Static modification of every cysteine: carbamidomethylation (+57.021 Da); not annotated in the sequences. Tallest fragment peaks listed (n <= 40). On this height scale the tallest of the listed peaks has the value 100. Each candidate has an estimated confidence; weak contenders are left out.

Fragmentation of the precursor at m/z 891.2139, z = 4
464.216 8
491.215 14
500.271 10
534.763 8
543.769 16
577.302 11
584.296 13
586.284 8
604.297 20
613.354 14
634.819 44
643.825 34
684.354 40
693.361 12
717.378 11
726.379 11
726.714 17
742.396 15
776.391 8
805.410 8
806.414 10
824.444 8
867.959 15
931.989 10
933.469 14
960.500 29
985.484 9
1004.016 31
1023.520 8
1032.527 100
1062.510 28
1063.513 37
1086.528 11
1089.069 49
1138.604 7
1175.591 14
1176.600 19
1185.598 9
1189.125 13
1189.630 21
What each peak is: y14++ at 824.44, y15++ +S at 867.96, y16++ +Q at 931.99, y17++ +G at 960.50, y18++ +S at 1004.02, y19++ +G at 1032.53, y20++ +I at 1089.07, y20+++ at 726.38, y21++ +V at 1138.60, y22++ +T at 1189.13, b4 at 500.27, b5 +L at 613.35, b6 +E at 742.40, b8 +QD at 985.48, b9 +T at 1086.53, b9++ at 543.77, b10 +V at 1185.60, b11++ +T at 643.83, b12++ +V at 693.36, y19-H2O++ at 1023.52, b9-H2O++ at 534.76, b10-H2O++ at 584.30, b11-H2O++ at 634.82, b12-H2O++ at 684.35, y20+++ M+1 at 726.71, y22++ M+1 at 1189.63
Likeliest peptide: KEEILEQDTVTVIGSGQSAAEVFFDLLQNRPK - 90%
PTMs: none
Molecular formula: C157H253N41O53
Precursor mass error: -2.7 ppm
Intensity explained: 72%
Bond coverage: 14 of 31
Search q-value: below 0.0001
Neutral mass: 3560.826 Da
Order taken from the database: K1-I4, Q7-D8, A19-K32

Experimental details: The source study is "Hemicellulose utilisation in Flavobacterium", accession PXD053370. In terms of species, the sample is from Flavobacterium sp. F52. Recorded for this sample: strain: DSM2064 (UW101); material: whole cells; medium: minimal A medium with xyloglucan. Proteins were proteolysed with trypsin. Spectrometer: Orbitrap Fusion.